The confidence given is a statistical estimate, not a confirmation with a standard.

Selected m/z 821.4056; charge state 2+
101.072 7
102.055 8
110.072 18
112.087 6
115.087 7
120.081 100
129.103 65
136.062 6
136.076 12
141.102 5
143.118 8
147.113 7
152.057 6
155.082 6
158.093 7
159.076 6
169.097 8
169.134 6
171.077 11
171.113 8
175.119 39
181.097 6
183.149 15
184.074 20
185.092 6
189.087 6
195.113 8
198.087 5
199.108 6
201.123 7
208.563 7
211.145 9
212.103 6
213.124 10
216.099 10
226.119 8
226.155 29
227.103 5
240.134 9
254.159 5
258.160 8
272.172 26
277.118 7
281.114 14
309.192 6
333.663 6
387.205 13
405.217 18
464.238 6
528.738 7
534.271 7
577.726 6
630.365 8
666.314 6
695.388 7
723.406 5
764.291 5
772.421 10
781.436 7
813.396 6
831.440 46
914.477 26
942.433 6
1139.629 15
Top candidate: KFEPKT(ph)PTVEMVR
Confidence: almost certain
Alternative assignments: none
PTMs: phosphorylation on T6
Elemental formula: C70H117N18O23PS
Calculated monoisotopic mass: 1640.7997 Da
Precursor mass error: -1.9 ppm
Explained intensity: 37%
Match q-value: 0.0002
Protein: Uncharacterized protein (NCU04732, Q7S6H3)
Organism: Neurospora crassa
Residues whose order the peaks leave open: K1-E3, P4-K5, P7-V9, E10-V12
Fragment matches:
101.072 7 unknown
102.055 8 E immonium
110.072 18 unknown
112.087 6 R-NH3 immonium
115.087 7 unknown
120.081 100 F immonium
129.103 65 unknown
136.062 6 unknown
136.076 12 unknown
141.102 5 unknown
143.118 8 unknown
147.113 7 unknown
152.057 6 unknown
155.082 6 unknown
158.093 7 y1-NH3
159.076 6 unknown
169.097 8 unknown
169.134 6 unknown
171.077 11 unknown
171.113 8 unknown
175.119 39 y1
181.097 6 unknown
183.149 15 unknown
184.074 20 unknown
185.092 6 unknown
189.087 6 unknown
195.113 8 unknown
198.087 5 unknown
199.108 6 unknown
201.123 7 unknown
208.563 7 unknown
211.145 9 unknown
212.103 6 unknown
213.124 10 unknown
216.099 10 unknown
226.119 8 unknown
226.155 29 unknown
227.103 5 unknown
240.134 9 unknown
254.159 5 unknown
258.160 8 b2-H2O
272.172 26 unknown
277.118 7 unknown
281.114 14 unknown
309.192 6 unknown
333.663 6 unknown
387.205 13 b3-H2O
405.217 18 b3
464.238 6 unknown
528.738 7 unknown
534.271 7 y4
577.726 6 unknown
630.365 8 b5
666.314 6 unknown
695.388 7 unknown
723.406 5 unknown
764.291 5 unknown
772.421 10 prec-H3PO4++
781.436 7 unknown
813.396 6 unknown
831.440 46 y7
914.477 26 y8-H3PO4
942.433 6 unknown
1139.629 15 unknown

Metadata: Sample: Neurospora crassa. Sample details: strain: FGSC 2489; genotype: wild type; medium: Vogel's salts, pre-grown on 2% sucrose; treatment: glucomannodextrins; dose: 2 mM; time: 2 minute; extract: IMAC phosphopeptide enrichment. Proteolysis was carried out with trypsin. What were the spectra measured on? Q Exactive.